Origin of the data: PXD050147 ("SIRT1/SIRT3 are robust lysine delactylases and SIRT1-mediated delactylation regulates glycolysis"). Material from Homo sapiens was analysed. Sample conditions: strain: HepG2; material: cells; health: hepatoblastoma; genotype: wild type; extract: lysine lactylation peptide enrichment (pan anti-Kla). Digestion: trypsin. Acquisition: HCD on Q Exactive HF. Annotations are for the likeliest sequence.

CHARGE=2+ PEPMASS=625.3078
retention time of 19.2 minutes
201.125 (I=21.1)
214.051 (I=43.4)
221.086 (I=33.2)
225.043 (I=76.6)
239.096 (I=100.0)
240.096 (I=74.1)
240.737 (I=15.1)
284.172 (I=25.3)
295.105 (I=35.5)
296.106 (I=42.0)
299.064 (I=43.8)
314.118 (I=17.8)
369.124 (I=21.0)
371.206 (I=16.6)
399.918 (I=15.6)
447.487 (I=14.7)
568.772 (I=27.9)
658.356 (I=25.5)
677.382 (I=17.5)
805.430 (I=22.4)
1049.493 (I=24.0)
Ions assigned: 201.125 [b2]; 284.172 [y2]; 371.206 [y3]; 568.772 [y9^2+]; 658.356 [y5]; 805.430 [y6]; 1049.493 [y8]
First choice: LSDEFSK(+72.02)SHK (high, 90%)
Formula: C54H84N14O20; Theoretical neutral mass: 1248.5986 Da; Matched intensity: 23%; Species: Homo sapiens; Measured neutral mass: 1248.601 Da; Residues whose order the peaks leave open: D3-E4, S6-K7, H9-K10